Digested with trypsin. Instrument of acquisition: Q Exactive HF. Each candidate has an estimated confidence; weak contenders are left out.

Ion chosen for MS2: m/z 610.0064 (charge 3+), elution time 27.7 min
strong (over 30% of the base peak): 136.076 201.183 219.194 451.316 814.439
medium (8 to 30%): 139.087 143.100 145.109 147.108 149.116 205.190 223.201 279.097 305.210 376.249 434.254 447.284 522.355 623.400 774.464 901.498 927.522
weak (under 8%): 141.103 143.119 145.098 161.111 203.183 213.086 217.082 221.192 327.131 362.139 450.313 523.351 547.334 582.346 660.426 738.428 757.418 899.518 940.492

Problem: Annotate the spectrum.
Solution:
m/z 451.316: y1
m/z 522.355: y2
m/z 623.400: y3
m/z 738.428: y4
m/z 901.498: y5
m/z 376.249: b1
m/z 447.284: b2
m/z 757.418: b4
m/z 814.439: b5
m/z 927.522: b6
m/z 217.082: internal DT
m/z 279.097: internal YD
m/z 136.076: imm. Y
m/z 305.210: tag ion

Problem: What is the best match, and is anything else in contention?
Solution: [iTRAQ8plex]-AAYFGIYDTAK[iTRAQ8plex] (confidence 99%)